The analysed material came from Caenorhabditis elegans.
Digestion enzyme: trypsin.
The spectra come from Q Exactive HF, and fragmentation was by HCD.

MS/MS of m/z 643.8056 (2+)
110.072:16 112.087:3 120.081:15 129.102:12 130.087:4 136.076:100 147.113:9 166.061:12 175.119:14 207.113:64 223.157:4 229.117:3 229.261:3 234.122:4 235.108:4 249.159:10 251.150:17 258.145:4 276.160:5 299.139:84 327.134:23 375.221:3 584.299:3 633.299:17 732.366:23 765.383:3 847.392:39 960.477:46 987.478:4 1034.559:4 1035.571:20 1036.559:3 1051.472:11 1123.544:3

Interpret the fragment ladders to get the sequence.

In neutral form, the 2+ precursor at m/z 643.8056 has a mass of 1285.597 Da.

Take water plus a proton (19.018) as the start and read the y series from the C-terminus:
y1 175.119: +156.101 = R
y(n) 633.299: +458.180 = a gap, left open
y(n) 732.366: +99.067 = V
y(n) 847.392: +115.026 = D
y(n) 960.477: +113.085 = L/I
y(n) 1123.544: +163.067 = Y
From: last y ion; to: whole peptide (MH+); difference: 163.06 = Y

Reading, N- to C-terminus: YYLDV[458.180 Da]R (unresolved stretches are given as masses). L is written for L/I.

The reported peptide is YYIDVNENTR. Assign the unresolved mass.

458.180: NENT, 458.176 by calculation
Its calculated mass is 1285.594 Da, and the precursor gives 1285.597.

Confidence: firm, 99%
Annotated peaks:
* 175.12 = y1
* 633.30 = y5
* 732.37 = y6
* 847.39 = y7
* 960.48 = y8
* 1123.54 = y9
* 327.13 = b2
* 299.14 = a2
* 229.12 = int ID
* 112.09 = imm(R-17)
* 136.08 = imm(Y)